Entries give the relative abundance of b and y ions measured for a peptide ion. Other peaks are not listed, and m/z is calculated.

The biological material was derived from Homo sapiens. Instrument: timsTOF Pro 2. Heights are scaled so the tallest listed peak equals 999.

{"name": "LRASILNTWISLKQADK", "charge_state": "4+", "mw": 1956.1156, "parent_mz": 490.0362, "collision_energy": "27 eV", "peak_mz": [541.346, 544.809, 589.330, 702.414, 789.446, 902.531], "abundance": [988, 867, 999, 680, 461, 878], "label": ["b5", "y9++", "y5", "y6", "y7", "y8"]}

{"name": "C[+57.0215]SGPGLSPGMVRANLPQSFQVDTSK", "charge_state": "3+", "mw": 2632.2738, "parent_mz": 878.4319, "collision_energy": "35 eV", "peak_mz": [459.166, 568.783, 572.250, 600.287, 625.325, 659.282, 692.827, 749.369, 845.450, 911.447, 978.975, 988.007, 1031.523, 1088.065, 1092.538, 1136.558, 1150.052, 1165.102, 1193.613], "abundance": [520, 600, 441, 244, 263, 370, 567, 872, 375, 192, 554, 605, 999, 488, 511, 281, 291, 844, 567], "label": ["b5", "y10++", "b6", "b12++", "y11++", "b7", "b14++", "b15++", "y15++", "y8", "b19++", "y18++", "y19++", "y20++", "b21++", "y10", "b22++", "y22++", "y23++"]}

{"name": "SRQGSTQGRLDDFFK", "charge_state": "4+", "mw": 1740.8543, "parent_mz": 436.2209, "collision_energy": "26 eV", "peak_mz": [244.140, 294.181, 372.199, 429.220, 441.250, 499.259, 516.253, 556.277, 563.288, 613.812, 617.300, 657.328, 671.304, 802.380, 997.510], "abundance": [353, 517, 82, 388, 340, 999, 301, 495, 586, 680, 254, 344, 211, 461, 452], "label": ["b2", "y2", "b3", "b4", "y3", "y8++", "b5", "y4", "y9++", "y10++", "b6", "y11++", "y5", "b8", "y8"]}

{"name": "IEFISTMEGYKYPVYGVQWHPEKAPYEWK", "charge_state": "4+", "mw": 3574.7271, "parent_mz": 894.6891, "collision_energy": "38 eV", "peak_mz": [243.134, 333.192, 390.202, 503.286, 590.318, 642.822, 650.318, 691.366, 731.850, 735.862, 822.407, 877.936, 911.442, 921.483, 951.449, 959.468, 1008.471, 1057.528, 1147.578, 1171.534, 1299.629, 1462.692, 1470.716], "abundance": [896, 46, 999, 417, 623, 598, 433, 371, 304, 716, 489, 469, 247, 355, 520, 572, 330, 479, 155, 165, 386, 474, 458], "label": ["b2", "y2", "b3", "b4", "b5", "y10++", "b11++", "b6", "b12++", "y11++", "b7", "y14++", "b15++", "y7", "b8", "y15++", "b9", "y17++", "y9", "b10", "b11", "b12", "y11"]}

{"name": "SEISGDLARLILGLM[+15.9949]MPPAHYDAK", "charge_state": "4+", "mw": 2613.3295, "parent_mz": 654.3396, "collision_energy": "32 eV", "peak_mz": [449.725, 588.762, 589.246, 633.299, 634.864, 645.305, 673.815, 704.336, 898.442, 1099.577, 1155.637, 1176.518], "abundance": [846, 999, 362, 967, 790, 983, 370, 733, 419, 725, 419, 475], "label": ["y8++", "y10++", "b6", "y5", "b12++", "y11++", "y12++", "y6", "y8", "y20++", "b11", "y10"]}

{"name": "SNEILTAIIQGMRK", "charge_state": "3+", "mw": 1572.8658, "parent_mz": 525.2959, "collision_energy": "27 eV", "peak_mz": [303.214, 310.171, 331.125, 423.255, 444.209, 458.773, 491.276, 509.297, 557.293, 565.839, 619.334, 622.381, 686.903, 729.378, 732.419, 743.924, 842.462, 845.503, 916.540, 1017.587, 1130.671], "abundance": [285, 491, 384, 607, 305, 305, 343, 516, 413, 941, 293, 615, 999, 355, 929, 607, 590, 417, 454, 140, 363], "label": ["y2", "y5++", "b3", "y7++", "b4", "y8++", "y4", "y9++", "b5", "y10++", "y5", "y11++", "y12++", "b7", "y6", "y13++", "b8", "y7", "y8", "y9", "y10"]}

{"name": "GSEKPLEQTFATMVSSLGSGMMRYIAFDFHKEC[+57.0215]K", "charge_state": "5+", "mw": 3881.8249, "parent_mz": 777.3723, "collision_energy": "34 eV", "peak_mz": [559.280, 741.378, 760.377, 869.436, 963.435, 970.484, 1038.976, 1117.552, 1182.550, 1188.589], "abundance": [806, 651, 660, 586, 715, 532, 999, 174, 605, 651], "label": ["b10++", "b7", "b14++", "b8", "y7", "b9", "y17++", "b10", "y20++", "b11"]}

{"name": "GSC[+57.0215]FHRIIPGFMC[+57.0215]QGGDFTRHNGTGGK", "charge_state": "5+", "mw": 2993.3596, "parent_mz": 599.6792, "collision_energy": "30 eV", "peak_mz": [204.134, 261.156, 267.138, 335.667, 373.164, 419.225, 429.706, 452.160, 464.241, 486.248, 533.268, 534.774, 537.776, 563.285, 589.219, 595.289, 623.800, 636.819, 652.311, 670.327, 702.339, 716.340, 745.320, 782.354, 796.355, 826.428, 846.384, 858.404, 861.875, 927.476, 935.410, 960.919, 963.920, 971.488, 1012.447, 1074.544, 1125.531, 1125.562, 1272.631, 1303.614], "abundance": [93, 114, 161, 152, 145, 117, 160, 149, 126, 458, 368, 101, 469, 491, 85, 160, 534, 988, 999, 87, 392, 451, 160, 115, 332, 73, 127, 210, 169, 111, 83, 77, 135, 350, 163, 70, 80, 169, 82, 115], "label": ["y2", "y3", "y6++", "y7++", "b6++", "y5", "b7++", "b4", "y9++", "b8++", "y6", "b9++", "y10++", "b10++", "b5", "y11++", "y12++", "b11++", "y13++", "y7", "b12++", "y14++", "b6", "b13++", "y15++", "y8", "b14++", "b7", "y16++", "y9", "y17++", "b17++", "y18++", "b8", "y19++", "y10", "y21++", "b10", "b11", "y13"]}

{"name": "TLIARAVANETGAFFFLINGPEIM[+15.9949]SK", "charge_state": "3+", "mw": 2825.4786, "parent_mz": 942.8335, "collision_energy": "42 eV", "peak_mz": [328.223, 381.180, 494.264, 520.298, 599.333, 626.398, 632.834, 634.852, 708.386, 720.360, 725.467, 777.381, 781.920, 796.504, 815.421, 855.454, 891.424, 910.547, 911.996, 968.538, 1004.508, 1039.589, 1054.070, 1117.592, 1136.570, 1140.637, 1197.659, 1250.139, 1264.661, 1268.696, 1411.729, 1415.764, 1558.797, 1629.834], "abundance": [266, 321, 235, 666, 721, 208, 568, 486, 999, 212, 86, 223, 235, 552, 298, 192, 960, 141, 494, 215, 223, 262, 274, 251, 310, 278, 184, 443, 313, 364, 235, 353, 102, 165], "label": ["b3", "y3", "y4", "b10++", "b12++", "b6", "y11++", "b13++", "b14++", "y6", "b7", "y7", "b15++", "b8", "y14++", "b16++", "y8", "b9", "b17++", "b18++", "y9", "b10", "b20++", "y10", "y21++", "b11", "b12", "y23++", "y11", "b13", "y12", "b14", "y13", "y14"]}

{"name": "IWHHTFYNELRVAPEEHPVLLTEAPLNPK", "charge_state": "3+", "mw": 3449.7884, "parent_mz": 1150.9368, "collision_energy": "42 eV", "peak_mz": [437.230, 568.345, 749.373, 822.405, 947.473, 1080.524, 1291.762, 1406.714, 1604.322], "abundance": [828, 381, 782, 223, 585, 999, 177, 683, 467], "label": ["b3", "y5", "b11++", "b6", "b15++", "b17++", "y12", "b23++", "b27++"]}